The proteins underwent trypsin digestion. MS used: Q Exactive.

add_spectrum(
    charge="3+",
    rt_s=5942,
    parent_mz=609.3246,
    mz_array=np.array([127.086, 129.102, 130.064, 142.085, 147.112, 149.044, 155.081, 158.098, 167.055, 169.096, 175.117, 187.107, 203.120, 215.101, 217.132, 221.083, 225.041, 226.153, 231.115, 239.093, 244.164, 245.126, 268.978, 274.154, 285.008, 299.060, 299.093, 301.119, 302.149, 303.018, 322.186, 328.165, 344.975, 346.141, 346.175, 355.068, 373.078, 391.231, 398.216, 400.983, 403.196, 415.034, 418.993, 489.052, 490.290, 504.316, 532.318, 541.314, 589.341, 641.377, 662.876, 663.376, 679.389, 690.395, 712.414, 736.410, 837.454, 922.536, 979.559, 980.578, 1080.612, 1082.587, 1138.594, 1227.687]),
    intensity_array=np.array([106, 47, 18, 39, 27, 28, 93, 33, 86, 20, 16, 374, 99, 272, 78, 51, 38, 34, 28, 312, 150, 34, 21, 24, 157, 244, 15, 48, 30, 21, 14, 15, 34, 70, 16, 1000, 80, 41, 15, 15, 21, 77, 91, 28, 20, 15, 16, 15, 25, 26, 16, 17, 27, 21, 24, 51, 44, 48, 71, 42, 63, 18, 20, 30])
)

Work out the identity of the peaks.
y1 (147.112), y2 (244.164), y3 (391.231), y4 (504.316), y5 (641.377), y6 (712.414), y8 (922.536), y9 (979.559), y9²⁺ (490.290), y10 (1080.612), y11 (1227.687), y12²⁺ (662.876), b2 (215.101), b3 (346.141), y1-H2O (129.102), y2-H2O (226.153), a2 (187.107), int(GPF) (302.149), int(LAH) (322.186), int(PFT-H2O) (328.165), int(PFT) (346.175), int(HLF) (398.216), int(GPFT) (403.196), int(PLAHL) (532.318), int(PLAHLF) (679.389), y12²⁺ M+1 (663.376)

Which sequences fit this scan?
DVMVGPFTGPLAHLFPK
Chance of being right: 99%

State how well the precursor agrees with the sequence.
From the calculated m/z, 609.3272, an error of -4.2 ppm follows.

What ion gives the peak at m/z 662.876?
m/z 662.876 is assigned as y12²⁺, that is, the last 12 residues (PFTGPLAHLFPK), charge 2+.

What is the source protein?
Uncharacterized protein (NITMOv2_1108, A0A0K2G9K5), residues 100 to 116.